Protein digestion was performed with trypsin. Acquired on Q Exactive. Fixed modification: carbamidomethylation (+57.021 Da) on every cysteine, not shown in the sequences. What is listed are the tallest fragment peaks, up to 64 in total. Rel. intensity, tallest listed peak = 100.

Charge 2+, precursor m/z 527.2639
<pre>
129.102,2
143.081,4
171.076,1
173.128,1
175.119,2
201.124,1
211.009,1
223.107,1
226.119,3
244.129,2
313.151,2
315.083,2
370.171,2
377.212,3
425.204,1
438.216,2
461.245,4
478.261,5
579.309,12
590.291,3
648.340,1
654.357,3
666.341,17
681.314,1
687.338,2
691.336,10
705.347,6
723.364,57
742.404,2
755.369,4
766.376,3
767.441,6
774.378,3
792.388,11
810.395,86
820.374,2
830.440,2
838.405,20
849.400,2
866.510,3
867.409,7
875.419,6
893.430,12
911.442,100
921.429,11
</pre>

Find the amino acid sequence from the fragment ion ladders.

Since the precursor at m/z 527.2639 has charge 2+, its neutral mass is 1052.513 Da.

y-ion ladder, read starting at the C-terminus, from H2O plus a proton (19.018):
y1 175.119: +156.101 = R
y3 377.212: +202.093 = a gap, perhaps A + M, or T + T
y4 478.261: +101.049 = T
y5 579.309: +101.048 = T
y6 666.341: +87.032 = S
y7 723.364: +57.023 = G
y8 810.395: +87.031 = S
y9 911.442: +101.047 = T
MH+ exceeds the last y ion by 142.08, corresponding to possibly A + A

b ions, from the N-terminus, starting at a proton (1.007):
b? 143.081: +142.074 = possibly A + A
b? 244.129: +101.048 = T

Partial sequence: <142.074>TSGSTT<202.093>R.

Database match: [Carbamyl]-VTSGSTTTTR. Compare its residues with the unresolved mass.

142.074 = [Carbamyl]-V (calculated 142.074)
202.093 = TT (calculated 202.095)
Calculated mass 1052.510 Da; observed 1052.513 Da.

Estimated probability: 85%
Labelled peaks: 143.08 b1 | 175.12 y1 | 226.12 b2-H2O | 244.13 b2 | 313.15 b3-H2O | 370.17 b4-H2O | 377.21 y3 | 478.26 y4 | 579.31 y5 | 666.34 y6 | 705.35 y7-H2O | 723.36 y7 | 792.39 y8-H2O | 810.40 y8 | 893.43 y9-H2O | 911.44 y9